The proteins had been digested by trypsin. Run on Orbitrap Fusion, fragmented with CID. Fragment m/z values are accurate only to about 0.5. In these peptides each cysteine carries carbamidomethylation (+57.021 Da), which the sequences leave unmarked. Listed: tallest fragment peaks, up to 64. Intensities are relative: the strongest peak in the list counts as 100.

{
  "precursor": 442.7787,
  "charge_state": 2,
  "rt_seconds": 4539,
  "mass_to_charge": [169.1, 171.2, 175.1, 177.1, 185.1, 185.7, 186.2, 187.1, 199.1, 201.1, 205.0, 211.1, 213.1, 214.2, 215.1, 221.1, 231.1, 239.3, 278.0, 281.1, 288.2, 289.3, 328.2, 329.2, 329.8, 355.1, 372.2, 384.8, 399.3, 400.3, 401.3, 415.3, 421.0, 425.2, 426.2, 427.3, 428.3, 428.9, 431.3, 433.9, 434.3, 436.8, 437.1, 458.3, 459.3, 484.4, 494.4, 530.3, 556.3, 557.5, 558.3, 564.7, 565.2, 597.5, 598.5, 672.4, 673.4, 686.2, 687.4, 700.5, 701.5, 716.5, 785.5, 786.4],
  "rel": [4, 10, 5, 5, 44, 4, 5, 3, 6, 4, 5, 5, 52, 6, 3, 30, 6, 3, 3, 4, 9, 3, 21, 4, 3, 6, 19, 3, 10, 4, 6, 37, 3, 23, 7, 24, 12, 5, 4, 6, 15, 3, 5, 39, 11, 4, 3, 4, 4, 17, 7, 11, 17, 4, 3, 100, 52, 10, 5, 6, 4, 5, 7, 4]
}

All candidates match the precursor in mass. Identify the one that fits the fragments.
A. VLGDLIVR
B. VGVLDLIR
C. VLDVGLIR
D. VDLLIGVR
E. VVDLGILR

It's C: VLDVGLIR.

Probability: 0.99
Assigned peaks: 175.1 y1 | 185.1 a2 | 213.1 b2 | 288.2 y2 | 328.2 b3 | 399.3 a4 | 401.3 y3 | 427.3 b4 | 458.3 y4 | 459.3 y4 M+1 | 484.4 b5 | 557.5 y5 | 558.3 y5 M+1 | 597.5 b6 | 672.4 y6 | 673.4 y6 M+1 | 785.5 y7